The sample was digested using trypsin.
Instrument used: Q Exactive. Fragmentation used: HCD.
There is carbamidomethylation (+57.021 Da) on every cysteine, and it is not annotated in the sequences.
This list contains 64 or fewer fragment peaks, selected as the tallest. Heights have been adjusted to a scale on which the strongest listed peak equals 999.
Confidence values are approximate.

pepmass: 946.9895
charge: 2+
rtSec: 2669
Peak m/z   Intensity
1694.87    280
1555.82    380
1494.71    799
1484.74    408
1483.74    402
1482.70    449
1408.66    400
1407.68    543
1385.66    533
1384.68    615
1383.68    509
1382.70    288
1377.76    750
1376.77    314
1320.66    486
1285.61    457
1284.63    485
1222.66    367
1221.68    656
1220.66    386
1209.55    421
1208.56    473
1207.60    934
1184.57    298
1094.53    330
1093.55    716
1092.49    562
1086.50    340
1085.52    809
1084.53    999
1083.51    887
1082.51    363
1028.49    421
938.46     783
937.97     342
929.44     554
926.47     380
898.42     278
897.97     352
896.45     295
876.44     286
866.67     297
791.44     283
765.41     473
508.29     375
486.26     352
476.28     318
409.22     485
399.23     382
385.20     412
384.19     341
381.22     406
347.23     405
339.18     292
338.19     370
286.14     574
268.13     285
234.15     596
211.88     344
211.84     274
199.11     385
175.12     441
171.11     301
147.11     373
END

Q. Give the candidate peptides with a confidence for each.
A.
  TPSLSSLNSQDSSIEISK, 0.99

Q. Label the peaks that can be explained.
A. {"147.11": "y1", "171.11": "a2", "199.11": "b2", "234.15": "y2", "268.13": "b3-H2O", "286.14": "b3", "347.23": "y3", "381.22": "b4-H2O", "399.23": "b4", "476.28": "y4", "486.26": "b5", "896.45": "y17++", "937.97": "parent-H2O++", "938.46": "parent-NH3++", "1093.55": "y10", "1207.60": "y11", "1320.66": "y12", "1407.68": "y13", "1494.71": "y14", "1694.87": "y16"}

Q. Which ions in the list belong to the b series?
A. b2, b3, b4 and b5.

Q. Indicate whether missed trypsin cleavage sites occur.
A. No missed cleavages.

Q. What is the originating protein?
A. Kinase D-interacting substrate of 220 kDa (KIDINS220, Q9ULH0), residues 1357 to 1374.